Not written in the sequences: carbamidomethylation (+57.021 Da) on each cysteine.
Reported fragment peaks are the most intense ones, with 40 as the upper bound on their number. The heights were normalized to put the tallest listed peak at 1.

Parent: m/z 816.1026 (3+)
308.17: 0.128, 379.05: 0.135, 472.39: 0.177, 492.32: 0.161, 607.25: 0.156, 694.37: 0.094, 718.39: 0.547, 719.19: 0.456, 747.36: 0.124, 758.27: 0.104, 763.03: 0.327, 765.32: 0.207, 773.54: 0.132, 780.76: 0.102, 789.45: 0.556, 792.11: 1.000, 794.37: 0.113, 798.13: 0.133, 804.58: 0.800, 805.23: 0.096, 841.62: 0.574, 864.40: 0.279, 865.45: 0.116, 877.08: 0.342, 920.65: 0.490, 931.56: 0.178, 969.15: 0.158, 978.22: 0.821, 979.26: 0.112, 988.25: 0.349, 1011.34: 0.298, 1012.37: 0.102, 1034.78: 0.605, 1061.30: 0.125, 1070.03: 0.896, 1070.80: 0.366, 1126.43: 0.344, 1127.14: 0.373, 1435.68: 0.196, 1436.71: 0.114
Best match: GHIALDSAVFPNGTTGHALDILAR
Chance of being right: 90%
Mods: none
Elemental formula: C108H172N32O33
Calculated mass: 2445.2765 Da
Mass error: +3.9 ppm
Explained intensity: 69%
Cleavages seen: 11 of 23
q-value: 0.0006
Precursor neutral mass: 2445.286 Da
Peak assignments:
  792.11 y15^2
  1070.03 y21^2
  978.22 y19^2
  1034.78 y20^2
  841.62 y16^2
  718.39 y14^2
  920.65 y18^2
  988.25 b20^2
  1126.43 y22^2
  877.08 y17^2
  1011.34 b10
  864.40 b9
  765.32 b8
  1435.68 y14
  472.39 y4
  492.32 b5
  969.15 y19-H2O^2
  607.25 b6
  379.05 b4
  308.17 b3
  747.36 b8-H2O
  865.45 b9 iso1
  1436.71 y14 iso1
  758.27 b23^3
  1012.37 b10 iso1
  694.37 b7

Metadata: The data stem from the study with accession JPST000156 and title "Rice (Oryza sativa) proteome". Origin (species): Oryza sativa. Sample conditions: material: undifferentiated cultured cells; extract: tryptic digest; fraction: IEF fraction 4. Protein digestion was performed with trypsin. Instrument used: LTQ Orbitrap. The fragment scans are low resolution (about ±0.5 m/z).